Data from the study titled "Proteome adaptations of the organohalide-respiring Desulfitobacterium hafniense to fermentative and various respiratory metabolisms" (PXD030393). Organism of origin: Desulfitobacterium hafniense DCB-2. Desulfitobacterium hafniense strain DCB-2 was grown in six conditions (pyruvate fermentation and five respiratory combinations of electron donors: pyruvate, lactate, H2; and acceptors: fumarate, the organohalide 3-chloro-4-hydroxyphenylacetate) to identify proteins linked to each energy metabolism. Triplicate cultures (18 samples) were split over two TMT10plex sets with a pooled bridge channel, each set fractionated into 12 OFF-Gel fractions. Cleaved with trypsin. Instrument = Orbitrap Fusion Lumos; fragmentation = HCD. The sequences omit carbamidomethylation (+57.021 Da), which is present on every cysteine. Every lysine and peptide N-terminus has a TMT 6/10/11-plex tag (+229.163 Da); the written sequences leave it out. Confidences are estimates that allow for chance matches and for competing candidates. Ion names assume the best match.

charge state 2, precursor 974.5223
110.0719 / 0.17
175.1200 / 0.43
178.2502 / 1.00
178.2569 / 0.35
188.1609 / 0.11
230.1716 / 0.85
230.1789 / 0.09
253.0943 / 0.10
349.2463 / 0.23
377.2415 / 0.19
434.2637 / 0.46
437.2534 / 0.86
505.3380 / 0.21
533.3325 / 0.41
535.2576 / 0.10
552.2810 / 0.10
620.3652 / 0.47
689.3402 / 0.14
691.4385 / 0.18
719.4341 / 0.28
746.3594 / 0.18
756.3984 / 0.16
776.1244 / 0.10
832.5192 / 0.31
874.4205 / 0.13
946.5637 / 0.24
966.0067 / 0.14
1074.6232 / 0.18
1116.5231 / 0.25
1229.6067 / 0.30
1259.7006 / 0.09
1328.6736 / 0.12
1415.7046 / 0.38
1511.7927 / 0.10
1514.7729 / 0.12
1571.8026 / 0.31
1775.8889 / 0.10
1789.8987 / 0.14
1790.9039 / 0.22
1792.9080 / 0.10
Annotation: imm H at 110.0719, y1 at 175.1200, tag ion at 230.1716, internal HD at 253.0943, a1 at 349.2463, b1 at 377.2415, b2 at 434.2637, y3 at 437.2534, a3 at 505.3380, b3 at 533.3325, y4-NH3 at 535.2576, y4 at 552.2810, b4 at 620.3652, y5 at 689.3402, a5 at 691.4385, b5 at 719.4341, y6 at 746.3594, b12++ at 756.3984, b6 at 832.5192, y7 at 874.4205, b7 at 946.5637, prec-NH3++ at 966.0067, b8 at 1074.6232, y9 at 1116.5231, y10 at 1229.6067, b10 at 1259.7006, y11 at 1328.6736, y12 at 1415.7046, b12 at 1511.7927, y13 at 1514.7729, y14 at 1571.8026
Top candidate: FGVSVLNQQGHDYVR - confident, 99%
Elemental formula: C84[13C]4H135N24[15N]O25; Theoretical neutral mass: 1947.0165 Da; Error: +6.9 ppm; From protein: Flavin reductase domain protein FMN-binding (Dhaf_2394, B8FTI9); Position in protein: 125-139; Neutral mass: 1947.030 Da; Order not fixed by the main ion series: Y13-V14